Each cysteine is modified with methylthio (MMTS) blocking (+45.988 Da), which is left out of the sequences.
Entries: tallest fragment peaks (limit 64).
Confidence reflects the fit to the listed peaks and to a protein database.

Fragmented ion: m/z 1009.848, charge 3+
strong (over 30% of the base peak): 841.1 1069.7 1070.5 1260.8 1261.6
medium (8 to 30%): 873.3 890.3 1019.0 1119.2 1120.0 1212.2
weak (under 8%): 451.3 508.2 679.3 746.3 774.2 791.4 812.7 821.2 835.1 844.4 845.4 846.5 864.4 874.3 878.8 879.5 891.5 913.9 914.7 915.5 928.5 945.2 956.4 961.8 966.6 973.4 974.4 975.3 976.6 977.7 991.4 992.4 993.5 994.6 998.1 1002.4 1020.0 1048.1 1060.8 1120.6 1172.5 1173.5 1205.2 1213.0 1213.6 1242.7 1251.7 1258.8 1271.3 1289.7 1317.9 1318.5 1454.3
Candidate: MDFNPWVTPIADQLQVGISHVIDYIR 99%
Mods: none; Theoretical neutral mass: 3026.5324 Da; Intensity explained: 63%; Backbone bonds with an ion: 12 of 25; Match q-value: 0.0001; Organism: Bemisia tabaci; Observed mass: 3026.522 Da; Order not shown by the fragments: M1-F3, P9-I10, A11-D12, Q13-V16, G17-I18, S19-V21, I22-D23, Y24-R26
Peak annotations:
y3	451.3
y5	679.3
y8	1002.4
y10	1172.5
y14(2+)	821.2
y16(2+)	913.9
y18(2+)	1019.0
y19(2+)	1069.7
y20(2+)	1119.2
y21(2+)	1212.2
y22(2+)	1260.8
y22(3+)	841.1
y23(2+)	1317.9
b4	508.2
b6	791.4
b7	890.3
b8	991.4
b16(2+)	928.5
b7-17	873.3
b8-18	973.4
b8-17	974.4
b7-17+i	874.3
b7+i	891.5
b8-17+i	975.3
b8+i	992.4
y10+i	1173.5

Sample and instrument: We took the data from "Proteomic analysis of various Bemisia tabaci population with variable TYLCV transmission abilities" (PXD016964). Source species: Bemisia tabaci. Digested with trypsin. Which instrument? LTQ Orbitrap Velos. Low-resolution MS/MS; allow 0.5 m/z on fragment masses.